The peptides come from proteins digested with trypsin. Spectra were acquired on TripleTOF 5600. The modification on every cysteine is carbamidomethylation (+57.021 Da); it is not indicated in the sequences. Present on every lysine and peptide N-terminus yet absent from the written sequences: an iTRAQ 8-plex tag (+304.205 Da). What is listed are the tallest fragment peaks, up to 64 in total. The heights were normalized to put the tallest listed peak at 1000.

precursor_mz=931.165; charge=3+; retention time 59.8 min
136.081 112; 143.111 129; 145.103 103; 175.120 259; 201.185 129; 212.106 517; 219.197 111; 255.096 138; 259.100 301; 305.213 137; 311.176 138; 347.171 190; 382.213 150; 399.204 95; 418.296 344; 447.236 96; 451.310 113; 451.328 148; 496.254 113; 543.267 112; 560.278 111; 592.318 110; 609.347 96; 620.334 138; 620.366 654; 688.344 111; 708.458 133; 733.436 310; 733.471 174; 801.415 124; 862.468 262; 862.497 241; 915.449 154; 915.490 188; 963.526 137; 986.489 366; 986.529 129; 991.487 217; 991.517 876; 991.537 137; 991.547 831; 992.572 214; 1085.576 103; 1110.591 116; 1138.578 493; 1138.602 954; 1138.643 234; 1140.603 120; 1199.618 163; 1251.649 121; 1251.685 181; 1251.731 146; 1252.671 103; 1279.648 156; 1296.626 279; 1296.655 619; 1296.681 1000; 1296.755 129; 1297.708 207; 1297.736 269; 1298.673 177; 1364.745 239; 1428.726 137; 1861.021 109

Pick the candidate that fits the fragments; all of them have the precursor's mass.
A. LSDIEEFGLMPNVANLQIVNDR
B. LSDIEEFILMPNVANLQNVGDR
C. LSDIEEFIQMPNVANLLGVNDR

B
Matched b and y fragment ions: 7 for A, 18 for B and 9 for C.

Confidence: near certain, 99%
Labelled peaks:
y1	175.120
intact tag	305.213
y3	347.171
b1	418.296
internal PNVAN	496.254
y5	560.278
b3	620.366
y6	688.344
b4	733.436
y7	801.415
b5	862.468
y8	915.449
a6	963.526
y9	986.489
b6	991.517
y10	1085.576
a7	1110.591
b7	1138.602
y11	1199.618
b8	1251.685
y12-NH3	1279.648
y12	1296.655
b9	1364.745